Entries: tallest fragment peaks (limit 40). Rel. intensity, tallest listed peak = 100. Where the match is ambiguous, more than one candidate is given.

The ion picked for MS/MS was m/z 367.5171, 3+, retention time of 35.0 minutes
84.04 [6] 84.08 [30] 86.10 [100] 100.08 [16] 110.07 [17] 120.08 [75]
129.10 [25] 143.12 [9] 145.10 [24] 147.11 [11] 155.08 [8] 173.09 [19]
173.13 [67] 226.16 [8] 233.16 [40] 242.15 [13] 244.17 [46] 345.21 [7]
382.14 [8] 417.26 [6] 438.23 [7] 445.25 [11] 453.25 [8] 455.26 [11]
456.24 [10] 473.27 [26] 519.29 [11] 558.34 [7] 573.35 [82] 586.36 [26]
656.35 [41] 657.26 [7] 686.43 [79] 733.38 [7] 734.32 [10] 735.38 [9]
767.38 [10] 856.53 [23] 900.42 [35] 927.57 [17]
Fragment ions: immonium E-H2O = 84.04, immonium K-NH3 = 84.08, immonium L/I = 86.10, immonium H = 110.07, immonium F = 120.08, y1-H2O = 129.10, y1 = 147.11, a2 = 173.13, y2-H2O = 226.16, y2 = 244.17, internal-DEH = 382.14, y4 = 519.29, y5 = 656.35, y6-H2O = 767.38, y7 = 900.42
Putative peptide: SIDEHFQPK (0.99)
Formula: C49H73N13O16
Theoretical neutral mass: 1099.5298 Da
Protein: Prolyl 3-hydroxylase OGFOD1 (OGFOD1, Q8N543)
Protein positions: 186-194
Neutral mass: 1099.529 Da
Likely interfering peptide: ATAGIIGVNRK, charge 3, m/z 367.22; its peaks: b2 = 173.09, y3 = 417.26, y5 = 573.35, y6 = 686.43, y8 = 856.53, y9 = 927.57

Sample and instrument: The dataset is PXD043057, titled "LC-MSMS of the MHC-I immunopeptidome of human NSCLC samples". The sample was taken from Homo sapiens. Experimental condition: material: lung tumor tissue; clinical group: non-small cell lung carcinoma; extract: MHC class I immunoprecipitation (W6/32), eluted peptides. Enzyme field: none; sample not digested. The instrument used was orbitrap.